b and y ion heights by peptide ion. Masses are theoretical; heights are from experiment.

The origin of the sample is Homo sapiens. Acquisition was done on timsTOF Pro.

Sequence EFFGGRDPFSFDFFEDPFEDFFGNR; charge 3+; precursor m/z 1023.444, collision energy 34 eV
346.183 = 7280 y3; 481.208 = 6772 b4; 564.759 = 4177 y9^2; 622.273 = 5381 y10^2; 640.320 = 4810 y5
701.807 = 5571 b12^2; 755.347 = 1772 y6; 775.341 = 8354 b13^2; 809.358 = 4937 b7; 848.875 = 5444 b14^2
913.396 = 10000 b15^2; 970.910 = 5254 b16^2; 1031.458 = 5571 y8; 1128.511 = 6455 y9; 1130.487 = 3923 y18^2
1157.492 = 7407 b19^2; 1287.579 = 6074 b11; 1372.580 = 2341 y11

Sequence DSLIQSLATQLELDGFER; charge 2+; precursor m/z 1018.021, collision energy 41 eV
304.162 = 9448 y2; 316.150 = 10000 b3; 429.234 = 6206 b4; 451.230 = 4897 y3; 508.251 = 8481 y4
557.293 = 6553 b5; 623.278 = 5312 y5; 644.325 = 3862 b6; 736.362 = 2207 y6; 828.446 = 5518 b8
865.405 = 6206 y7; 929.494 = 4207 b9; 978.489 = 4827 y8; 1057.552 = 4070 b10; 1106.548 = 3447 y9
1170.636 = 1793 b11; 1207.595 = 1379 y10; 1278.632 = 5933 y11; 1299.679 = 3518 b12; 1478.749 = 1448 y13
1606.807 = 6758 y14

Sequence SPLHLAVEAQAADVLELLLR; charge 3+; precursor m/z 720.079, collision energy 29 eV
298.176 = 6069 b3; 401.287 = 6665 y3; 424.237 = 6069 b8^2; 514.371 = 2986 y4; 523.785 = 5073 b10^2
548.319 = 4526 b5; 556.837 = 4526 y10^2; 619.356 = 3333 b6; 620.867 = 4875 y11^2; 643.414 = 10000 y5
652.336 = 7314 b13^2; 701.870 = 6816 b14^2; 718.425 = 1990 b7; 720.906 = 5322 y13^2; 756.498 = 4031 y6
758.412 = 4377 b15^2; 822.933 = 4775 b16^2; 847.467 = 3035 b8; 855.566 = 4280 y7; 918.504 = 995 b9
970.593 = 4180 y8; 1041.630 = 448 y9; 1046.563 = 2886 b10; 1112.667 = 2935 y10; 1117.600 = 3035 b11
1303.664 = 2986 b13

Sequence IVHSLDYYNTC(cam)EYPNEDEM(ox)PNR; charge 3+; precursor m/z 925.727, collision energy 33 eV
289.162 = 3545 y2; 350.219 = 2169 b3; 386.215 = 2646 y3; 389.163 = 8096 y6^2; 510.706 = 7251 y8^2
533.250 = 1111 y4; 550.335 = 3916 b5; 553.269 = 5928 b9^2; 559.233 = 10000 y9^2; 603.793 = 1217 b10^2
640.764 = 7832 y10^2; 662.293 = 3386 y5; 665.362 = 1323 b6; 683.808 = 5342 b11^2; 705.286 = 5610 y11^2
748.330 = 5503 b12^2; 777.320 = 1534 y6; 785.301 = 4285 y12^2; 828.425 = 529 b7; 829.861 = 3599 b13^2
906.362 = 3704 y7; 935.409 = 4075 b15^2; 991.488 = 5820 b8; 999.931 = 2805 b16^2; 1020.405 = 3069 y8
1057.444 = 4602 b17^2; 1105.531 = 4868 b9; 1117.458 = 5396 y9; 1121.965 = 5396 b18^2; 1195.483 = 4285 b19^2
1280.521 = 2434 y10; 1409.564 = 2593 y11; 1495.652 = 1746 b12

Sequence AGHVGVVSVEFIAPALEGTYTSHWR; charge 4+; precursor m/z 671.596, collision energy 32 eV
365.193 = 8032 b4; 625.302 = 5728 y10^2; 707.383 = 7095 b8; 744.865 = 10000 y13^2; 935.495 = 1025 b10
1007.469 = 2222 y8; 1082.563 = 3503 b11; 1136.512 = 1624 y9

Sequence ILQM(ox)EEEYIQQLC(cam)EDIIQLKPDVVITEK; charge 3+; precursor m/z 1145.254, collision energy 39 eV
490.287 = 6763 y4; 502.269 = 8311 b4; 589.356 = 5068 y5; 631.312 = 7744 b5; 635.374 = 7886 y11^2
748.458 = 8594 y13^2; 760.355 = 10000 b6; 803.451 = 3381 y7; 889.397 = 2957 b7; 900.504 = 4929 y8
950.508 = 7183 y16^2; 1007.050 = 5986 y17^2; 1028.599 = 3733 y9; 1052.460 = 4578 b8; 1135.109 = 6689 y19^2
1165.545 = 3591 b9; 1191.651 = 634 y20^2

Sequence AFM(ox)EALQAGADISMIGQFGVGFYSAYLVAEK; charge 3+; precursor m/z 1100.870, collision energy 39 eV
679.312 = 4253 b6; 839.927 = 5073 y15^2; 880.477 = 10000 y8; 1043.541 = 4180 y9; 1247.631 = 3059 y11
1565.734 = 2313 b15

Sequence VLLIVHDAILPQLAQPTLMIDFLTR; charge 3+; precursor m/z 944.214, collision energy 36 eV
389.251 = 8120 y3; 651.346 = 9111 y5; 656.903 = 9902 b12^2; 667.860 = 8018 y11^2; 713.445 = 7227 b13^2
748.964 = 7725 b14^2; 764.430 = 10000 y6; 861.519 = 4158 b8; 895.471 = 9604 y7; 974.603 = 4653 b9
1087.687 = 6436 b10; 1206.655 = 6929 y10

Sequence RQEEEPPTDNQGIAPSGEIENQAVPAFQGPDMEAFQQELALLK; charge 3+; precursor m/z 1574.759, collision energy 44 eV
373.281 = 3965 y3; 444.318 = 4912 y4; 543.252 = 10000 b4; 672.295 = 2544 b5; 783.363 = 9292 b14^2
1067.038 = 5269 y19^2; 1082.475 = 3254 b9; 1295.604 = 1183 b24^2; 1324.576 = 5562 b11; 1453.184 = 5386 b27^2

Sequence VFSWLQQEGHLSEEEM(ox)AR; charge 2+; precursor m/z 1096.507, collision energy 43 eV
520.255 = 7500 b4; 651.277 = 8555 y5; 761.398 = 10000 b6; 780.319 = 6709 y6; 1303.558 = 4080 y11

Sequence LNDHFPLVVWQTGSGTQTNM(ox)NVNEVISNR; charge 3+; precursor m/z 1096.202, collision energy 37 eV
376.194 = 5332 y3; 480.220 = 5396 b4; 489.278 = 6851 y4; 588.346 = 4304 y5; 596.293 = 4363 y10^2
627.289 = 7759 b5; 675.354 = 6123 b11^2; 703.838 = 6548 y12^2; 717.389 = 5698 y6; 725.878 = 6665 b12^2
818.391 = 4121 y14^2; 826.415 = 8486 b15^2; 831.432 = 10000 y7; 837.425 = 6362 b7; 846.902 = 7939 y15^2
876.939 = 6001 b16^2; 890.418 = 3274 y16^2; 918.929 = 4971 y17^2; 930.500 = 6001 y8; 936.494 = 3030 b8
940.968 = 5454 b17^2; 969.453 = 5938 y18^2; 991.492 = 6729 b18^2; 1033.482 = 2666 y19^2; 1035.562 = 3999 b9
1044.543 = 4424 y9; 1126.522 = 4424 y20^2; 1176.056 = 2181 y21^2; 1191.579 = 3516 y10; 1221.641 = 5029 b10
1228.587 = 4546 b22^2; 1349.700 = 4363 b11; 1406.669 = 3091 y12; 1456.206 = 5396 b26^2

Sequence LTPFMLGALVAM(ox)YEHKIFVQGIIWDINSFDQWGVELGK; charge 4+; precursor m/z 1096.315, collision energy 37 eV
317.218 = 4146 y3; 394.719 = 7559 y7^2; 446.261 = 8657 y4; 545.329 = 8413 y5; 590.301 = 4084 b5
602.351 = 5547 y6; 633.312 = 6157 y11^2; 690.333 = 10000 y12^2; 703.385 = 5303 b6; 746.875 = 5854 y13^2
788.430 = 4390 y7; 897.428 = 7197 y15^2; 916.489 = 610 y8; 944.527 = 3599 b9; 966.510 = 4756 b17^2
1031.516 = 1708 y9; 1039.023 = 5854 y18^2; 1103.052 = 4207 y19^2; 1178.584 = 2500 y10

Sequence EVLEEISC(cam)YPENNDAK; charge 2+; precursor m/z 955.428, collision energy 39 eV
218.150 = 6821 y2; 333.177 = 7598 y3; 342.202 = 5195 b3; 447.220 = 6357 y4; 471.245 = 3643 b4
561.263 = 8604 y5; 600.288 = 9302 b5; 690.305 = 7363 y6; 713.372 = 4263 b6; 787.358 = 10000 y7
800.404 = 9302 b7; 950.421 = 8296 y8; 1110.452 = 5815 y9; 1123.498 = 1938 b9; 1197.484 = 3257 y10
1310.568 = 775 y11

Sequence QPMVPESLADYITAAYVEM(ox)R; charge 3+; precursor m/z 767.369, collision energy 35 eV
322.154 = 7656 y2; 428.205 = 10000 y7^2; 451.197 = 5864 y3; 456.228 = 3794 b4; 550.265 = 6416 y4
682.323 = 1655 b6; 713.329 = 7104 y5; 769.355 = 4966 b7; 784.366 = 6484 y6; 855.403 = 3311 y7
882.439 = 3035 b8; 922.940 = 8828 y16^2; 953.476 = 4207 b9; 956.451 = 6553 y8; 972.475 = 5239 y17^2
1068.503 = 3518 b10; 1069.535 = 3171 y9; 1231.566 = 3999 b11; 1347.625 = 759 y11